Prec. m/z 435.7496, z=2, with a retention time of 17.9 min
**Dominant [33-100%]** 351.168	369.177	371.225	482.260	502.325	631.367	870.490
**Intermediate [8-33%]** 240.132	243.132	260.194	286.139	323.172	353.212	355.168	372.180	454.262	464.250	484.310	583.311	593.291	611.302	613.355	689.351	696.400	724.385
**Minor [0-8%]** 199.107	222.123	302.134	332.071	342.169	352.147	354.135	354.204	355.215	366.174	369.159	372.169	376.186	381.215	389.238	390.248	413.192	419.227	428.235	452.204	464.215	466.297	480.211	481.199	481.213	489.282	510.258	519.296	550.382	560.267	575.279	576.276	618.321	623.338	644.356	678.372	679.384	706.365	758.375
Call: (pyro)-EKELELK (favoured)
Precursor neutral mass: 869.485 Da
Peak labels: 222.12 [b(2)-H2O]; 240.13 [b(2)]; 243.13 [EL internal]; 260.19 [y(2)]; 351.17 [b(3)-H2O]; 352.15 [b(3)-NH3]; 369.18 [b(3)]; 371.23 [y(3)-H2O]; 389.24 [y(3)]; 454.26 [a(4)]; 464.25 [b(4)-H2O]; 482.26 [b(4)]; 484.31 [y(4)-H2O]; 502.33 [y(4)]; 583.31 [a(5)]; 593.29 [b(5)-H2O]; 611.30 [b(5)]; 613.36 [y(5)-H2O]; 631.37 [y(5)]; 706.37 [b(6)-H2O]; 724.39 [b(6)]; 870.49 [p]

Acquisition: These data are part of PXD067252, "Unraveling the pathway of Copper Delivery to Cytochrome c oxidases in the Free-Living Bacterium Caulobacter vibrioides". Sample source (organism): Caulobacter vibrioides NA1000. Experimental condition: strain: NA1000; material: whole cells. The digest was prepared with trypsin. Run on timsTOF Pro.